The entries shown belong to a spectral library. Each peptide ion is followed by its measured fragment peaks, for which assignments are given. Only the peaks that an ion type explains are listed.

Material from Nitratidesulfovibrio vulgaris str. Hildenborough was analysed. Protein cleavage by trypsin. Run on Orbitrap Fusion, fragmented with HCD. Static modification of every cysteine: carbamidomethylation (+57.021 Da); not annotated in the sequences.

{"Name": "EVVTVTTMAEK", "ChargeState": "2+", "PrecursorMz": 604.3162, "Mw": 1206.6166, "mass_to_charge": [129.103,147.113,201.124,211.109,229.119,310.178,347.194,411.227,460.221,478.235,579.284,680.333,779.401,880.449,979.515], "ab": [71,47,1000,177,464,54,74,266,44,84,85,911,523,968,683], "annotation": ["y1-18","y1","a2","b2-18","b2","b3-18","y3","b4-18","y4-18","y4","y5","y6","y7","y8","y9"]}
P(correct): 0.99